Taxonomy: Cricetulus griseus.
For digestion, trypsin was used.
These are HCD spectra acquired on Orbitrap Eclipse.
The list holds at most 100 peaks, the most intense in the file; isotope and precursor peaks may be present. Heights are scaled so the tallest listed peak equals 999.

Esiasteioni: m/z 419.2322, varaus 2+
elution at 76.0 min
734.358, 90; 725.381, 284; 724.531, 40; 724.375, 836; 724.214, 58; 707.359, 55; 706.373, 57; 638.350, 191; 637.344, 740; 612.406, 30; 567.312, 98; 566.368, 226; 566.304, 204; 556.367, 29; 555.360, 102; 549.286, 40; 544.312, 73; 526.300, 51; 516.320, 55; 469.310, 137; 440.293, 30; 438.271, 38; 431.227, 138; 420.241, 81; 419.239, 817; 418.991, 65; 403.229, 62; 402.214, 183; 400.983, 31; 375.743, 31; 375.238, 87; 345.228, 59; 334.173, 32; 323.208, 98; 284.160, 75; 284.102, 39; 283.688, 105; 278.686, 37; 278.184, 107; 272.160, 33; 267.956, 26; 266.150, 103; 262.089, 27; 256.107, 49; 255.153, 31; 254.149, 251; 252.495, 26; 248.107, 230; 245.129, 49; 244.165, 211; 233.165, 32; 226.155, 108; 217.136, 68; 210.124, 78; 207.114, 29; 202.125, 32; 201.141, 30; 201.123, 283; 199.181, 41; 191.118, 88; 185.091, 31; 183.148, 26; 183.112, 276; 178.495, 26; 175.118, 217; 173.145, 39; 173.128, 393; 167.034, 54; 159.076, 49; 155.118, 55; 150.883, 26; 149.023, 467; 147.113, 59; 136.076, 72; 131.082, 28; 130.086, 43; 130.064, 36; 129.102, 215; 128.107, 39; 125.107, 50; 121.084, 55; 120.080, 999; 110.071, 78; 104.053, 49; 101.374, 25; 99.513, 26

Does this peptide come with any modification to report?
Negative.

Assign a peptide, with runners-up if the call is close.
LSAFPFR
Confidence: highly likely, 85%

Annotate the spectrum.
120.080: Imm-F | 121.084: Imm-F M+1 | 131.082: int(SA-CO) | 159.076: int(SA) | 173.128: a2 | 175.118: y1 | 183.112: b2-H2O | 201.123: b2 | 202.125: b2 M+1 | 244.165: a3 | 245.129: int(FP) | 254.149: b3-H2O | 255.153: b3-H2O M+1 | 272.160: b3 | 402.214: y3-NH3 | 549.286: y4-NH3 | 566.304: y4 | 567.312: y4 M+1 | 637.344: y5 | 638.350: y5 M+1 | 724.375: y6 | 725.381: y6 M+1

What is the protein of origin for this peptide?
4-hydroxy-2-oxoglutarate aldolase, mitochondrial (Hoga1, A0A8C2LUT2), residues 58 to 64.

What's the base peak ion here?
m/z 120.080 is identified as Imm-F, representing the immonium ion of phenylalanine.

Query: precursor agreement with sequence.
That is an error of -5.5 ppm, since the calculated m/z is 419.2345.

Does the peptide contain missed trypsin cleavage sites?
The peptide contains none.